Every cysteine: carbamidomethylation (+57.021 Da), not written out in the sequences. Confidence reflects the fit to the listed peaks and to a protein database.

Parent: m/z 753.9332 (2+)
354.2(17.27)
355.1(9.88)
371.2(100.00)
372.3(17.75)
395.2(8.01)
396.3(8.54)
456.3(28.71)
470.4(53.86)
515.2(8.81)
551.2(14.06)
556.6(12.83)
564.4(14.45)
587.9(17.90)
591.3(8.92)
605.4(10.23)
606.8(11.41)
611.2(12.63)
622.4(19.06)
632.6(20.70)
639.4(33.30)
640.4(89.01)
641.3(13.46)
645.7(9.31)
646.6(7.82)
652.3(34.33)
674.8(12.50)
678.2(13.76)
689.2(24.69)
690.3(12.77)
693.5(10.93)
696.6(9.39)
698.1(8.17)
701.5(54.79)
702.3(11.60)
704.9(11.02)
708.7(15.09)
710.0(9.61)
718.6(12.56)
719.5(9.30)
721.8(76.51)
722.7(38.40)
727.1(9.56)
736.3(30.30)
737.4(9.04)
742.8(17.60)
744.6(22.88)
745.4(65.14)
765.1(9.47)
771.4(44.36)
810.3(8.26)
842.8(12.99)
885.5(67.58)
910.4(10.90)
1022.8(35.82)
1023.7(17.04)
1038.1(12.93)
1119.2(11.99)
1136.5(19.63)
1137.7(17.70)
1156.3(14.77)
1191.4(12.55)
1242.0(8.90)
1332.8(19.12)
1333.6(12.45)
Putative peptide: VKGAEHNTTVVPVR (0.99)
PTMs: none; Molecular formula: C65H111N21O20; Share of listed intensity explained: 42%; Cleavages seen: 6 of 13; Residues whose order the peaks leave open: V1-K2, G3-H6, T8-V10, P12-V13
Labelled peaks: 371.2: y3, 640.4: y12^2+, 885.5: y8, 745.4: precursor-18^2+, 470.4: y4, 771.4: y7, 736.3: b7, 1136.5: b11, 1332.8: b13, 622.4: b6, 372.3: y3 13C, 1137.7: b11 13C, 354.2: y3-17, 1333.6: b13 13C, 605.4: b6-17, 737.4: b7 13C

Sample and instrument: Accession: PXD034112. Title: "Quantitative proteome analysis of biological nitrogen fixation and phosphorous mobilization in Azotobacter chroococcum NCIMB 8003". The sample: organism: Azotobacter chroococcum; strain: NCIMB 8003; material: cells. Cleaved with trypsin. Instrument: Orbitrap Fusion, CID. MS2 resolution: low (0.5 m/z tolerance).